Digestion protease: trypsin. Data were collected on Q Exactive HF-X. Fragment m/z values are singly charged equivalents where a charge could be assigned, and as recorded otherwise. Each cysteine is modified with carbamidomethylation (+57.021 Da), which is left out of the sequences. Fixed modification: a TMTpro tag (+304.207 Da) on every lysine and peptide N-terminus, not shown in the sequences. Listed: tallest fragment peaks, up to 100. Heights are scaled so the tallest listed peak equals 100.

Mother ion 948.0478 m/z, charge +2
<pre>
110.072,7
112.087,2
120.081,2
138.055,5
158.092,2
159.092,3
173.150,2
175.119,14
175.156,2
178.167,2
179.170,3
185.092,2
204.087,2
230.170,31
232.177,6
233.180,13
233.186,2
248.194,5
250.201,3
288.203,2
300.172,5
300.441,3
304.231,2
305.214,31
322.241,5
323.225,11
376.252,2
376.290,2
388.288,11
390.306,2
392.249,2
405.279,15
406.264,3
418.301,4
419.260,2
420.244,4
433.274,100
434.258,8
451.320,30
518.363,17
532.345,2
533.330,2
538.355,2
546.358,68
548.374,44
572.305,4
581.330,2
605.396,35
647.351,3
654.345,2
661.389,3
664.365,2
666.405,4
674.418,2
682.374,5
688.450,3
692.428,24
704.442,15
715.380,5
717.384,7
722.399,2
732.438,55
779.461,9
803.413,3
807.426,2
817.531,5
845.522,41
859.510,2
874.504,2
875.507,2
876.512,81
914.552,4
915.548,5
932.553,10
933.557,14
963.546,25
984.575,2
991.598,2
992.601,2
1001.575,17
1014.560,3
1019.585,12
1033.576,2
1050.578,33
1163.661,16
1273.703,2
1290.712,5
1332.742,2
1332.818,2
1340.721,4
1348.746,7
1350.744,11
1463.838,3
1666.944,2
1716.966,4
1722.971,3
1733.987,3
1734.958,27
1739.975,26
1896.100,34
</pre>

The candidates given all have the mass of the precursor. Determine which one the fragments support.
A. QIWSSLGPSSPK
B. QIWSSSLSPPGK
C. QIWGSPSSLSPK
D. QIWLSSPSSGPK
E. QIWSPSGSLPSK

Answer D: QIWLSSPSSGPK. The matched b and y ions number 8 for A, 7 for B, 7 for C, 16 for D and 6 for E.

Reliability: 99%
Fragment annotation: 159.092 Imm-W | 185.092 internal-SP | 300.172 internal-IW | 305.214 tag ion | 405.279 a1 | 433.274 b1 | 451.320 y1 | 518.363 a2 | 546.358 b2 | 548.374 y2 | 605.396 y3 | 674.418 y4-18 | 692.428 y4 | 704.442 a3 | 732.438 b3 | 779.461 y5 | 817.531 a4 | 845.522 b4 | 876.512 y6 | 914.552 b5-18 | 932.553 b5 | 963.546 y7 | 991.598 a6 | 992.601 a6+i | 1001.575 b6-18 | 1019.585 b6 | 1050.578 y8 | 1163.661 y9 | 1290.712 b9